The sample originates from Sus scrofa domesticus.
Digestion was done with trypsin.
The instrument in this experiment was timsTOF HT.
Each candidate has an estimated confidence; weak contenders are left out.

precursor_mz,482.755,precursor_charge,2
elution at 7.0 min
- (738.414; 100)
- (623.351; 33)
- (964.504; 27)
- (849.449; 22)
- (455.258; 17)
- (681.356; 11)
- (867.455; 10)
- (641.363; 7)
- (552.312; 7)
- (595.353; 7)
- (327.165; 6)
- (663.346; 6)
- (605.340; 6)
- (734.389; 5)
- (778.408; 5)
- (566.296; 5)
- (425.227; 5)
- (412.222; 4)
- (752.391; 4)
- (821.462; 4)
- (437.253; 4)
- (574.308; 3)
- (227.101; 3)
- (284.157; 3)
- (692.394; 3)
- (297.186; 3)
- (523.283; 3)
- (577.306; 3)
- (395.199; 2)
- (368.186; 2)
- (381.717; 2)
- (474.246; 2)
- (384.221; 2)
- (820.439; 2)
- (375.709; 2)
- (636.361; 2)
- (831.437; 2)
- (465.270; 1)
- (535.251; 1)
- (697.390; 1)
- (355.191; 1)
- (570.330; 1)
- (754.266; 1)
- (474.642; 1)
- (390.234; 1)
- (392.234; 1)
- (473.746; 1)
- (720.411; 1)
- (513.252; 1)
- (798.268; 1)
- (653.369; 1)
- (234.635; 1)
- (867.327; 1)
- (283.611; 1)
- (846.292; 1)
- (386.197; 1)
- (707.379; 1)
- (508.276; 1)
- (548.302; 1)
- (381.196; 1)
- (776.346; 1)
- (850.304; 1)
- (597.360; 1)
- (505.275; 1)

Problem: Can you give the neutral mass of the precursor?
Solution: The value is 963.495 Da, the product of (m/z − 1.00728) and 2.

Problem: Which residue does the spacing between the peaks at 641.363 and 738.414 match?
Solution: Taking the difference yields 97.051, in agreement with proline (P), residue mass 97.053.

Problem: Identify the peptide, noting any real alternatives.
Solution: PEPAKSAPAP
Certainty: confident, 99%
Other contenders: none in contention

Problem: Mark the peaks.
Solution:
- y3 +PAP, 284.157
- y4 +A, 355.191
- y6 +KS, 570.330
- y7 +A, 641.363
- y8 +P, 738.414
- y9 +E, 867.455
- b2 +PE, 227.101
- b4 +PA, 395.199
- b5 +K, 523.283
- b7 +SA, 681.356
- b8 +P, 778.408
- b9 +A, 849.449
- b9^2, 425.227
- y6-H2O, 552.312
- y7-H2O, 623.351
- y8-H2O, 720.411
- b5-H2O, 505.275
- b7-H2O, 663.346
- b8-NH3^2, 381.196
- b9-H2O, 831.437
- prec-H2O^2, 473.746
- prec-NH3^2, 474.246
- prec, 964.504
- SAPA internal, 327.165
- PAKS internal, 384.221
- PAKSA internal, 455.258